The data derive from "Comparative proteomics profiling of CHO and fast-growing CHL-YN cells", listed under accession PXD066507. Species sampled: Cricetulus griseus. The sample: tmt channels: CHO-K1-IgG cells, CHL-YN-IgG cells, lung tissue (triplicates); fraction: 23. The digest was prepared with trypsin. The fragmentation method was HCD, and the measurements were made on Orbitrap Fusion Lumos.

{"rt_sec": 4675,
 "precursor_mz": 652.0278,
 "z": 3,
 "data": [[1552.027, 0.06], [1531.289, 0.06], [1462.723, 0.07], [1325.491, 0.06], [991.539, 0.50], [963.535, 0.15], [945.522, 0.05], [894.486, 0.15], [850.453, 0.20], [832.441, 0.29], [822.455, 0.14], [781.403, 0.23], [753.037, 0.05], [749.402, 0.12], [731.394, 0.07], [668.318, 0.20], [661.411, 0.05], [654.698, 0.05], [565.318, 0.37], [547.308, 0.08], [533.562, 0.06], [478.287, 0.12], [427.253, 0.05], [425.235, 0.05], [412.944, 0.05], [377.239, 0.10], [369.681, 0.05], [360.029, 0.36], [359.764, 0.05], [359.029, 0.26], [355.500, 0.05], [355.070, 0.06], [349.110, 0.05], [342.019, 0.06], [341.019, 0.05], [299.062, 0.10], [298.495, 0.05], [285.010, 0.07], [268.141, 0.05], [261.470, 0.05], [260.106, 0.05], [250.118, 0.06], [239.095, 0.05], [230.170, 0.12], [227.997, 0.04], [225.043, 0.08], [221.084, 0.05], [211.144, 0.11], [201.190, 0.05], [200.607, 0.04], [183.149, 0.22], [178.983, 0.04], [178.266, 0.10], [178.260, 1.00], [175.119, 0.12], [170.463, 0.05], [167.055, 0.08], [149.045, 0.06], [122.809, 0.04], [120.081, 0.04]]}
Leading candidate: (tmt)-FTSPSTLPLISFMQR
Certainty: 99%
Formula: C87[13C]4H145N20[15N]O24S
Calculated monoisotopic mass: 1953.0597 Da
Error: +1.0 ppm
Cleavages seen: 10 of 14
Order not shown by the fragments: P4-S5, S11-Q14
Labelled peaks:
| m/z | ion |
|---|---|
| 120.081 | imm(F) |
| 175.119 | y1 |
| 230.170 | tag ion |
| 377.239 | b1 |
| 478.287 | b2 |
| 547.308 | b3-H2O |
| 565.318 | b3 |
| 668.318 | y5 |
| 731.394 | b5-H2O |
| 749.402 | b5 |
| 781.403 | y6 |
| 822.455 | a6 |
| 832.441 | b6-H2O |
| 850.453 | b6 |
| 894.486 | y7 |
| 945.522 | b7-H2O |
| 963.535 | b7 |
| 991.539 | y8 |